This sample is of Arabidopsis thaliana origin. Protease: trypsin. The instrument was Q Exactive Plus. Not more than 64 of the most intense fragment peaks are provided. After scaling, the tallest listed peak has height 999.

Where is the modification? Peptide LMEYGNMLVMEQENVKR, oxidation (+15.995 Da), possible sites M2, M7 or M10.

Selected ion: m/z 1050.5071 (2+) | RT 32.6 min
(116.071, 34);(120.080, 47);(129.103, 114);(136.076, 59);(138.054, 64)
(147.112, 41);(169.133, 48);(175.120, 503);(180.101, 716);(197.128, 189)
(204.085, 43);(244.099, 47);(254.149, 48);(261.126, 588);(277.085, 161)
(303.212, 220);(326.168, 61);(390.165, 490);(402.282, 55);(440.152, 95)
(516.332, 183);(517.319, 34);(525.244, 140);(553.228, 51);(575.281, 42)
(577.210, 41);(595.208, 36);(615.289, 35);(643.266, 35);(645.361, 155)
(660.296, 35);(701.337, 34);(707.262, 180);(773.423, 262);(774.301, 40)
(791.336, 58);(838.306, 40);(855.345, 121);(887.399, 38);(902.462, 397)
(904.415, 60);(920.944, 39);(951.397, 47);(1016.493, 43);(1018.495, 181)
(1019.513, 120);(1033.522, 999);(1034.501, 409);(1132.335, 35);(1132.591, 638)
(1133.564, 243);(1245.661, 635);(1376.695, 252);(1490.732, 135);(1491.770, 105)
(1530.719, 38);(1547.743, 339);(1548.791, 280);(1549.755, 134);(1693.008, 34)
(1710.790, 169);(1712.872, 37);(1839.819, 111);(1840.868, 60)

The modification must be on M2, not on M7, to fit b2 at 261.126, b3 at 390.165 and y13 at 1547.743. Checked against y8 at 1033.522, y9 at 1132.591 and y10 at 1245.661: M2 fits, no fit for M10. Assigned site M2: LM(ox)EYGNMLVMEQENVKR.

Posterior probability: 0.99
Assigned peaks: y1 175.120; y2 303.212; y3 402.282; y4 516.332; y5 645.361; y6 773.423; y7 902.462; y8 1033.522; y9 1132.591; y10 1245.661; y11 1376.695; y12 1490.732; y13 1547.743; b2 261.126; b3 390.165; b4 553.228; b7 855.345; y8-NH3 1016.493; y13-NH3 1530.719; b2-CH4SO 197.128; b3-CH4SO 326.168; b6-CH4SO 660.296; b6-NH3 707.262; b7-CH4SO 791.336; b7-NH3 838.306; b8-CH4SO 904.415; b8-NH3 951.397; prec-CH4SO 2+ 1018.495; internal M(ox)E 277.085; imm. Y 136.076